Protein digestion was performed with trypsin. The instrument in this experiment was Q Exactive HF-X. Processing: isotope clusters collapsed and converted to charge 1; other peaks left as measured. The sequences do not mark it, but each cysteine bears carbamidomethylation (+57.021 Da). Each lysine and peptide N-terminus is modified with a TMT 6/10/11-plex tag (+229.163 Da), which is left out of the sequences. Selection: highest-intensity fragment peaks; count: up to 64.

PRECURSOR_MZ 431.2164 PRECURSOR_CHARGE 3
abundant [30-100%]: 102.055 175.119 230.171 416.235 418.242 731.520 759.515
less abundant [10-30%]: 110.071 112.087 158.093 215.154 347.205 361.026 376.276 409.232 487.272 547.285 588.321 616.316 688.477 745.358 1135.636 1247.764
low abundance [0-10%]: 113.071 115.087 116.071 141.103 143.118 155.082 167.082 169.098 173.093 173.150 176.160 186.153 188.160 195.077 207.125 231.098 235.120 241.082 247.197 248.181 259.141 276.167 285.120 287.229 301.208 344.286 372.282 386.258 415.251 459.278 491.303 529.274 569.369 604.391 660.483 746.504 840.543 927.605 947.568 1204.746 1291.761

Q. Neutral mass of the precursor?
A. 1290.627 Da [(m/z − 1.00728) × 3].

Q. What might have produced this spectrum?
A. ADAEEEAATR
Reliability: 0.99

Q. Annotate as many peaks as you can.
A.
| m/z | ion |
|---|---|
| 102.055 | imm(E) |
| 112.087 | imm(R-NH3) |
| 158.093 | y1-NH3 |
| 175.119 | y1 |
| 230.171 | intact tag |
| 259.141 | y2-NH3 |
| 276.167 | y2 |
| 301.208 | b1 |
| 347.205 | y3 |
| 416.235 | b2 |
| 418.242 | y4 |
| 459.278 | a3 |
| 487.272 | b3 |
| 529.274 | y5-H2O |
| 547.285 | y5 |
| 588.321 | a4 |
| 616.316 | b4 |
| 745.358 | b5 |

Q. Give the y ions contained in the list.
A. y1, y2, y3, y4 and y5.

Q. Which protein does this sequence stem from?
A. Cytoplasmic dynein 1 intermediate chain 2 (DYNC1I2, Q13409), residues 626 to 635.